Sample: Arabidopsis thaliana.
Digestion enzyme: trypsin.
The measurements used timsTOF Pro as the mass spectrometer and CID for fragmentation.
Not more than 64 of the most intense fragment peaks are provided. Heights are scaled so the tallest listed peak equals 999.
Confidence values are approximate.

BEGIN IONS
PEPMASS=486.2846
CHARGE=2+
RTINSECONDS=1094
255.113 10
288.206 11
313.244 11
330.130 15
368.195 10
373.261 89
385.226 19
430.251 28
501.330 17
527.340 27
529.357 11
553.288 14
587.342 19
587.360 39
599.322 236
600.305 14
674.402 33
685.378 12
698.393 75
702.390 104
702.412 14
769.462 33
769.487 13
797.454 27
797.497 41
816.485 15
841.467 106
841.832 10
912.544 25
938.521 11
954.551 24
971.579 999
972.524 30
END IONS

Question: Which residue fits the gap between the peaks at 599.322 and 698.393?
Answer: The gap amounts to 99.071; the matching residue is valine (V) at residue mass 99.068.

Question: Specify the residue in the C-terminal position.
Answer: Arginine, R.

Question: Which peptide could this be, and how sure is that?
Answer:
#1 LRDVDVVR, probability 99%

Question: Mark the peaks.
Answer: 971.579 precursor; 599.322 b5; 841.467 y7-NH3; 702.390 y6; 373.261 y3; 698.393 b6; 587.360 y5; 769.462 a7; 797.454 b7; 385.226 b3; 368.195 b3-NH3

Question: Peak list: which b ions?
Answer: b3, b5, b6 and b7.

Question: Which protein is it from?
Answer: Protein transport protein SEC16A homolog (MAG5, Q9FGK9), residues 110 to 117 (other genes whose proteins hold it: 4).